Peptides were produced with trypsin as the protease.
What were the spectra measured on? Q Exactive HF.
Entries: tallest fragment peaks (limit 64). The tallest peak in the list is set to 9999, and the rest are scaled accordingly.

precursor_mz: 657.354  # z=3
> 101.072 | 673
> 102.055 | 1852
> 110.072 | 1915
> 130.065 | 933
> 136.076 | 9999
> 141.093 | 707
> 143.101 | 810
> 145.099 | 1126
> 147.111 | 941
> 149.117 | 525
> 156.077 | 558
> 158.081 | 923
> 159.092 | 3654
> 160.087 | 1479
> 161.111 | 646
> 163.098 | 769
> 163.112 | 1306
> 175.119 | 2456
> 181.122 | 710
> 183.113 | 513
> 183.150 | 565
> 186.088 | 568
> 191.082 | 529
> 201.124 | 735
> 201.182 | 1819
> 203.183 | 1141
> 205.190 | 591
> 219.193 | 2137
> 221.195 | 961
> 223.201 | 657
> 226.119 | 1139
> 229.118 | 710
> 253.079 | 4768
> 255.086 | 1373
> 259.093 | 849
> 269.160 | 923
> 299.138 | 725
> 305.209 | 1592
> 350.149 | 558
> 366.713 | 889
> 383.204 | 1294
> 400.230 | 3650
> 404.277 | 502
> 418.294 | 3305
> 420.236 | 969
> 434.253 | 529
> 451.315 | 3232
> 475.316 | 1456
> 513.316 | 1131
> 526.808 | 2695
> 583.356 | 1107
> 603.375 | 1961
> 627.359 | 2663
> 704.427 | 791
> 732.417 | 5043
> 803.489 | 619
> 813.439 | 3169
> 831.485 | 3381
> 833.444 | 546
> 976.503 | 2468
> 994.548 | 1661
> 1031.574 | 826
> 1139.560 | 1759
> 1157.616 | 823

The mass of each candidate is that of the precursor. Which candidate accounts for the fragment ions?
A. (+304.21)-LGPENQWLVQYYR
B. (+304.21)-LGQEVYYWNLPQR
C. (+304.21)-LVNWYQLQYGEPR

(B)
Matches (b and y ions) = 3 for A, 14 for B and 2 for C.

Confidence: 99%
Fragment ions:
ion	m/z
immonium Y	136.076
b4	732.417
immonium W	159.092
y3	400.230
b5	831.485
b1	418.294
y6	813.439
y5	627.359
y7	976.503
y1	175.119
b3	603.375
immonium E	102.055
y8	1139.560
b6	994.548
b2	475.316
y3-NH3	383.204
PQ internal	226.119
y4	513.316
b7	1157.616
a4	704.427
EV-CO internal	201.124
EV internal	229.118
immonium Q	101.072
a5	803.489
GQ internal	186.088
YW internal	350.149